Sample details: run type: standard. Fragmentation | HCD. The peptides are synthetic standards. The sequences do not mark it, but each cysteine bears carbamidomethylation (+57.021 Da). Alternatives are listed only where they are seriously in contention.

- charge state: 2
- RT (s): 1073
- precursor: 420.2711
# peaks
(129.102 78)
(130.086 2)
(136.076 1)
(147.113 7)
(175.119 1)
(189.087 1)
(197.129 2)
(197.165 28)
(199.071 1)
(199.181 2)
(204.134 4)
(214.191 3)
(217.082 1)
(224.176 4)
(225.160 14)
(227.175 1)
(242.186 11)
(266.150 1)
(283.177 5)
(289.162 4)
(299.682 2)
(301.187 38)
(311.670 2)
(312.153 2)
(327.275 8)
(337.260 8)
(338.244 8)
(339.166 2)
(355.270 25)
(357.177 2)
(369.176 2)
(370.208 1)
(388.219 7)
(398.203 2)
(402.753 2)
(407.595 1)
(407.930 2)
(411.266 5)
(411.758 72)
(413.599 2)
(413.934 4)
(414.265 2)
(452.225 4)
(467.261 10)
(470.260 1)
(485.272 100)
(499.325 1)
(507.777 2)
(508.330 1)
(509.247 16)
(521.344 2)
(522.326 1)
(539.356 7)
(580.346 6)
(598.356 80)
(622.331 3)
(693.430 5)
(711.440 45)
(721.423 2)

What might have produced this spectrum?
1) KIIPSPGK 0.99

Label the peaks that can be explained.
129.102 y1-H2O, 130.086 y1-NH3, 147.113 y1, 199.181 internal II-CO, 204.134 y2, 214.191 a2, 224.176 b2-H2O, 225.160 b2-NH3, 227.175 internal II, 242.186 b2, 283.177 y3-H2O, 299.682 y6^2, 301.187 y3, 327.275 a3, 337.260 b3-H2O, 338.244 b3-NH3, 339.166 internal PSPG, 355.270 b3, 370.208 y4-H2O, 388.219 y4, 411.266 parent-H2O^2, 411.758 parent-NH3^2, 467.261 y5-H2O, 485.272 y5, 521.344 b5-H2O, 522.326 b5-NH3, 539.356 b5, 580.346 y6-H2O, 598.356 y6, 693.430 b7, 711.440 y7

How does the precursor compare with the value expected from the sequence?
The expected m/z is 420.2711, making the error 0.0 ppm.

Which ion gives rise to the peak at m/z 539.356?
m/z 539.356, ion b5, the first 5 residues (KIIPS), charge 1+.

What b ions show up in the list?
b2, b3, b5 and b7.

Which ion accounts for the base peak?
m/z 485.272 = y5; the last 5 residues (PSPGK), charge 1+.